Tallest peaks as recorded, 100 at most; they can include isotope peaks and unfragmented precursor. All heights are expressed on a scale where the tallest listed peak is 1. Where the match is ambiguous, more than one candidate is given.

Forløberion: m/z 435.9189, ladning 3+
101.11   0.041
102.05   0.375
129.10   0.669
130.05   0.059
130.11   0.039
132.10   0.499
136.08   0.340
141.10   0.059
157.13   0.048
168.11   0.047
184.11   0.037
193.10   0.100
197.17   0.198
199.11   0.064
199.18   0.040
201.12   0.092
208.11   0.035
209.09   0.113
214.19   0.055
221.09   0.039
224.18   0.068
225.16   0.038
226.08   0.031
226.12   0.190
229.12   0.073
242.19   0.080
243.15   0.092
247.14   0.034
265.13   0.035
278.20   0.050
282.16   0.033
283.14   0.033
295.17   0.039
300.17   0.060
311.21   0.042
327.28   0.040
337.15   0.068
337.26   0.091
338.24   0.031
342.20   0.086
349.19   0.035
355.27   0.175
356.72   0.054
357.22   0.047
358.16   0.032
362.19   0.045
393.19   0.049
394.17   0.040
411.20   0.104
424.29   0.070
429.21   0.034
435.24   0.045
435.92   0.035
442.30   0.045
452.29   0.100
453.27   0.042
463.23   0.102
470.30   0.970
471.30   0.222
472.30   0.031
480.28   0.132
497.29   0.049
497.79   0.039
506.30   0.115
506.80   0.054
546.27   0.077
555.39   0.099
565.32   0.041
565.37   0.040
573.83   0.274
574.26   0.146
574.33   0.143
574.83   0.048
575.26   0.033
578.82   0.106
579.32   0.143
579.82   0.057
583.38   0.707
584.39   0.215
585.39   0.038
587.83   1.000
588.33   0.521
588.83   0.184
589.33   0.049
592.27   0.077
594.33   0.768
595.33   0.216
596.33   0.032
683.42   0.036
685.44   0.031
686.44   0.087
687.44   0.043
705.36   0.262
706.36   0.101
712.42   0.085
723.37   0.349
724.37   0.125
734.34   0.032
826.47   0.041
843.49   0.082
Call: KLLDIENKGYL (confidence 0.99)
Error: +0.7 ppm | Bonds covered: 8 of 10 | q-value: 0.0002 | Precursor neutral mass: 1304.735 Da | Order not shown by the fragments: K1-L2, K8-G9
Fragment ions:
- y(1)+, 132.10
- y(2)+, 295.17
- y(4)+, 480.28
- y(5)+, 594.33
- y(6)+, 723.37
- y(6)++, 362.19
- b(2)+, 242.19
- b(3)+, 355.27
- b(4)+, 470.30
- b(5)+, 583.38
- b(6)+, 712.42
- b(6)++, 356.72
- b(7)+, 826.47
- b(9)++, 506.30
- b(10)++, 587.83
- y(6)-H2O+, 705.36
- b(2)-H2O+, 224.18
- b(2)-NH3+, 225.16
- b(3)-H2O+, 337.26
- b(3)-NH3+, 338.24
- b(4)-H2O+, 452.29
- b(4)-NH3+, 453.27
- b(5)-H2O+, 565.37
- b(9)-H2O++, 497.29
- b(10)-H2O++, 578.82
- b(10)-NH3++, 579.32
- a(1)+, 101.11
- a(2)+, 214.19
- a(3)+, 327.28
- a(4)+, 442.30
- a(5)+, 555.39
- precursor+++, 435.92
- int(GY-CO), 193.10
- int(LD-CO), 201.12
- int(GY), 221.09
- int(LD), 229.12
- int(NK), 243.15
- int(NKG), 300.17
- int(LLD), 342.20
- int(KGY), 349.19
- int(DIE), 358.16
- int(ENKG), 429.21
- int(NKGY), 463.23
- imm(E), 102.05
- imm(Y), 136.08
- b(6)++ M+1, 357.22
- b(4)+ M+1, 471.30
- b(4)+ M+2, 472.30
- b(9)-H2O++ M+1, 497.79
- b(9)++ M+1, 506.80
- b(10)-NH3++ M+1, 579.82
- b(5)+ M+1, 584.39
- b(5)+ M+2, 585.39
- b(10)++ M+1, 588.33
- b(10)++ M+2, 588.83
- b(10)++ M+3, 589.33
- y(5)+ M+1, 595.33
- y(5)+ M+2, 596.33
- y(6)-H2O+ M+1, 706.36
- y(6)+ M+1, 724.37

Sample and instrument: This sample is of Homo sapiens origin. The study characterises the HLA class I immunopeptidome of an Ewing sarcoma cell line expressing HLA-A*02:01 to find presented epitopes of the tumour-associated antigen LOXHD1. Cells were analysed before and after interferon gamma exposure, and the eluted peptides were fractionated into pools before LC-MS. Experimental condition: run type: fraction series; strain: SK-N-MC expressing HLA-A*02:01; material: cells; health: Ewing sarcoma; treatment: interferon gamma; dose: 100 IU/mL; time: 24 h; extract: HLA class I peptides (bb7.2 immunoprecipitation); fraction: 3. No enzymatic digestion preceded the measurement of these peptides. The measurements used Orbitrap Fusion as the mass spectrometer and HCD for fragmentation.